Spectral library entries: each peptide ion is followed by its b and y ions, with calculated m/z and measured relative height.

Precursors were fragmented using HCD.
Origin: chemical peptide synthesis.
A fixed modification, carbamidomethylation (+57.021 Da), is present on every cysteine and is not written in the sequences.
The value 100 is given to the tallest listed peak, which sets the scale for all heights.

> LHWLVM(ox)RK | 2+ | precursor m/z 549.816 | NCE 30
(147.11 2) <y1>
(251.15 100) <b2>
(303.21 2) <y2>
(424.74 5) <y6++>
(437.23 26) <b3>
(450.25 4) <y3>
(476.76 3) <b7++>
(493.27 42) <y7++>
(549.32 26) <y4>
(550.31 56) <b4>
(662.40 22) <y5>
(848.48 71) <y6>

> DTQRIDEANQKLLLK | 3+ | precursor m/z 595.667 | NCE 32
(147.11 100) <y1>
(217.08 21) <b2>
(251.12 4) <b4++>
(260.20 51) <y2>
(307.67 3) <b5++>
(307.73 2) <y5++>
(345.14 2) <b3>
(365.18 8) <b6++>
(371.76 5) <y6++>
(373.28 23) <y3>
(428.78 20) <y7++>
(429.70 16) <b7++>
(464.30 33) <y8++>
(465.22 6) <b8++>
(486.36 35) <y4>
(501.24 22) <b4>
(522.24 8) <b9++>
(528.82 20) <y9++>
(586.27 6) <b10++>
(586.34 8) <y10++>
(614.33 28) <b5>
(614.46 39) <y5>
(642.88 3) <y11++>
(650.32 11) <b11++>
(706.86 91) <b12++>
(720.93 6) <y12++>
(729.35 82) <b6>
(742.52 25) <y6>
(763.40 53) <b13++>
(784.96 25) <y13++>
(819.94 12) <b14++>
(835.48 3) <y14++>
(856.56 29) <y7>
(858.40 96) <b7>
(927.60 8) <y8>
(929.43 56) <b8>
(1043.48 38) <b9>
(1056.64 2) <y9>
(1171.53 33) <b10>
(1299.63 5) <b11>

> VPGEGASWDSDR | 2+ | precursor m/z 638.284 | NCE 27
(175.12 3) <y1>
(197.13 3) <b2>
(377.18 5) <y3>
(383.19 3) <b4>
(492.20 2) <y4>
(511.25 1) <b6>
(540.22 1) <y10++>
(588.75 100) <y11++>
(678.28 3) <y5>
(765.32 6) <y6>
(836.35 2) <y7>
(893.37 10) <y8>
(899.39 2) <b9>
(1022.42 3) <y9>
(1079.44 15) <y10>
(1176.49 3) <y11>